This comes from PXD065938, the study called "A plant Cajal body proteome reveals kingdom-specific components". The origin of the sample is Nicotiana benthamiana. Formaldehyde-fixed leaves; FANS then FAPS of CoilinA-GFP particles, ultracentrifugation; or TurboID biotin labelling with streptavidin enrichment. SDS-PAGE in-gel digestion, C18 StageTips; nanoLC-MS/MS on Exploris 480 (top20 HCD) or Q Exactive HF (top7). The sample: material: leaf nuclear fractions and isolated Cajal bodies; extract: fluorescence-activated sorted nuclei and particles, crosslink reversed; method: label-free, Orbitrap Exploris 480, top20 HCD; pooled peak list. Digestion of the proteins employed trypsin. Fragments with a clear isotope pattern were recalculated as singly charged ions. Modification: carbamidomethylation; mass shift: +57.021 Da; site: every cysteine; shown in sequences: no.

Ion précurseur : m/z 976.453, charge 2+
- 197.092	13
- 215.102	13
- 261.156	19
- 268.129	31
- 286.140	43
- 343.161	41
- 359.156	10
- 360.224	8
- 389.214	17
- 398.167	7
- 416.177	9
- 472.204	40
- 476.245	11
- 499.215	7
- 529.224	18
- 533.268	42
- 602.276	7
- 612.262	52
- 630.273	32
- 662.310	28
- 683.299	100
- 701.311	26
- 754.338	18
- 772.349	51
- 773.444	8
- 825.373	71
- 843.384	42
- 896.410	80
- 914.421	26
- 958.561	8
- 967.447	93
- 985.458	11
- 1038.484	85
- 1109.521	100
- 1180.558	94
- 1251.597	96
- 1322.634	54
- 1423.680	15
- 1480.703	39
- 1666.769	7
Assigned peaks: 261.156 is y3 +GGK, 389.214 is y5 +GA, 476.245 is y6 +S, 533.268 is y7 +G, 662.310 is y8 +E, 825.373 is y9 +Y, 896.410 is y10 +A, 967.447 is y11 +A, 1038.484 is y12 +A, 1109.521 is y13 +A, 1180.558 is y14 +A, 1251.597 is y15 +A, 1322.634 is y16 +A, 1423.680 is y17 +T, 1480.703 is y18 +G, 1666.769 is y20 +GE, 215.102 is b2 +[Acetyl]-AT, 286.140 is b3 +A, 343.161 is b4 +G, 472.204 is b5 +E, 529.224 is b6 +G, 630.273 is b7 +T, 701.311 is b8 +A, 772.349 is b9 +A, 843.384 is b10 +A, 914.421 is b11 +A, 985.458 is b12 +A, 197.092 is b2-H2O, 268.129 is b3-H2O, 612.262 is b7-H2O, 683.299 is b8-H2O, 754.338 is b9-H2O, 602.276 is a7, 359.156 is int TAGE
Putative IDs:
#1 [Acetyl]-ATAGEGTAAAAAAAYEGSGAGGK (prob. 99%)
PTMs: acetylation on the N-terminus | Theoretical neutral mass: 1950.8919 Da | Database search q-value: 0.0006